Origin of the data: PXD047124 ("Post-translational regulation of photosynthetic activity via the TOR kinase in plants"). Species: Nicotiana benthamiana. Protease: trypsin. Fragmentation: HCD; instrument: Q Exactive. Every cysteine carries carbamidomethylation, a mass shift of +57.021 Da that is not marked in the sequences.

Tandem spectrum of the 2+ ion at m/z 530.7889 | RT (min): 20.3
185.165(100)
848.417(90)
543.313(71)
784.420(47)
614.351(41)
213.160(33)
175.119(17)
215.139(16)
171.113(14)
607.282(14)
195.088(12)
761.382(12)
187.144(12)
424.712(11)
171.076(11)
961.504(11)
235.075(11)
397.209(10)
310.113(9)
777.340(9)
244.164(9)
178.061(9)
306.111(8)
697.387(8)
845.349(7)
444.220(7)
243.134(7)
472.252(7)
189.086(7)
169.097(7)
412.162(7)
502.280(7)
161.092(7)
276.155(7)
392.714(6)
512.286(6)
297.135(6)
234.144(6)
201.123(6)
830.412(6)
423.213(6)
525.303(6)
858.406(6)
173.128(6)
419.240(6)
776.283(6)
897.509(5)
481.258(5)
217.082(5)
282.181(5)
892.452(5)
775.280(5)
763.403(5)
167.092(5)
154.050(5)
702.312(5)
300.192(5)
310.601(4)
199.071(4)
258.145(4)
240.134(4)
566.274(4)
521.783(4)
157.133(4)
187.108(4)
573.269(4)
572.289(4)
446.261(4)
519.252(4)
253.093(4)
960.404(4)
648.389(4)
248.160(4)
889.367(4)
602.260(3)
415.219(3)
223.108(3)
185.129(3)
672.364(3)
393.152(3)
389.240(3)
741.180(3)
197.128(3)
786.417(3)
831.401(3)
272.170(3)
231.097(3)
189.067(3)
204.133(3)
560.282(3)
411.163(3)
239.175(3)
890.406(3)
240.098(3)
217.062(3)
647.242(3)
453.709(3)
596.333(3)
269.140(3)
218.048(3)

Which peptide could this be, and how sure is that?
VLSM(+15.99)APGLEK
Assignment confidence: 0.99

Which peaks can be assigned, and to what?
169.097	int(AP)
171.113	int(GL)
173.128	int(LS-CO)
185.165	a2
201.123	int(LS)
213.160	b2
215.139	int(LE-CO)
217.062	int(SM(+15.99)-H2O)
235.075	int(SM(+15.99))
243.134	int(LE)
258.145	y2-H2O
276.155	y2
282.181	b3-H2O
300.192	b3
306.111	int(SM(+15.99)A)
389.240	y3
392.714	y8-CH4SO++
397.209	int(PGLE)
424.712	y8++
446.261	y4
472.252	y9-H2O++
481.258	y9++
521.783	parent-H2O++
525.303	y5-H2O
543.313	y5
614.351	y6
697.387	y7-CH4SO
761.382	y7
784.420	y8-CH4SO
830.412	y8-H2O
848.417	y8
897.509	y9-CH4SO
961.504	y9